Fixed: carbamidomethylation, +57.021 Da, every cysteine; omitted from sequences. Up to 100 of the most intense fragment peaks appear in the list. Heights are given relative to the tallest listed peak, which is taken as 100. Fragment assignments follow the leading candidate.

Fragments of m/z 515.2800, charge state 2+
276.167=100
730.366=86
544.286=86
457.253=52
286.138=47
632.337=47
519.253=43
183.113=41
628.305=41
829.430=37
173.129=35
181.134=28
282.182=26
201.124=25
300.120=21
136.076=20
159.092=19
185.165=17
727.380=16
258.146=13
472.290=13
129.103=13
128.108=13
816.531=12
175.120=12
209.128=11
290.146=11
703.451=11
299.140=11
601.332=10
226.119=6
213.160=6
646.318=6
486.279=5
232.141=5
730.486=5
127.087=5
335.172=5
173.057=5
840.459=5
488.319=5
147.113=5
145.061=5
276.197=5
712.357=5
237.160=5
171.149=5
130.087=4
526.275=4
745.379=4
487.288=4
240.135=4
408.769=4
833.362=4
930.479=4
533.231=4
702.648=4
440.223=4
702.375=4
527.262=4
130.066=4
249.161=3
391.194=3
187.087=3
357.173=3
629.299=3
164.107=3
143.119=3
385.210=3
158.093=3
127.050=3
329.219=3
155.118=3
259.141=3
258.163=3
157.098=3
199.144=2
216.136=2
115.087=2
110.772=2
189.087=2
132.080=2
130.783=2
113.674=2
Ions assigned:
mz,ion
158.093,y1-NH3
159.092,immonium W
173.129,a2
175.120,y1
183.113,b2-H2O
201.124,b2
226.119,PQ internal
232.141,y2
282.182,b3-H2O
357.173,y6-NH3^2
440.223,y4-NH3
457.253,y4
526.275,y5-H2O
527.262,y5-NH3
544.286,y5
712.357,y6-H2O
730.366,y6
829.430,y7
930.479,y8
Top candidate: VTVWSPQGR
Estimated confidence: confident, 99%
Competing matches: n/a
Mass error: +5.0 ppm; Bond coverage: 7 of 8; Organism: Homo sapiens; Precursor neutral mass: 1028.545 Da; Order not fixed by the main ion series: P6-Q7

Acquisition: The sample material stems from Homo sapiens. The spectra were recorded with HCD fragmentation.